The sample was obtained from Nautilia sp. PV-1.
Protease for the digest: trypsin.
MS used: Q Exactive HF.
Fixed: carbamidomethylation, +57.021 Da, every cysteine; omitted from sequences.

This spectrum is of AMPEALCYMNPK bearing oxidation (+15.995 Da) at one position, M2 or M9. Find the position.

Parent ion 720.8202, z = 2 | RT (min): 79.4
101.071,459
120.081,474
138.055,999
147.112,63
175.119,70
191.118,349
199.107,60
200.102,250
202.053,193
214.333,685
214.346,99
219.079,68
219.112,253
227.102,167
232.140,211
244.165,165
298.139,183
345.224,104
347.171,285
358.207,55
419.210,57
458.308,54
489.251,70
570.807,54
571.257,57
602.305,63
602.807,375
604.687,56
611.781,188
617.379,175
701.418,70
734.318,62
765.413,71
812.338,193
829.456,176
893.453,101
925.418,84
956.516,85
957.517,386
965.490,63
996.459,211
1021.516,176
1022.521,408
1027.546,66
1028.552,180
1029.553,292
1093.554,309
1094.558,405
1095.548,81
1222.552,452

A fit to y6 at 812.338, y8 at 996.459 and y10 at 1222.552 is obtained with M2 and not with M9. It is on M2, making the peptide AM[Oxidation]PEALCYMNPK.

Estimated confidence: 0.99
Annotated peaks: 1222.552 [y10], 996.459 [y8], 812.338 [y6], 611.781 [y10^2+], 244.165 [y2], 925.418 [y7], 489.251 [y4], 219.079 [b2], 147.112 [y1], 358.207 [y3]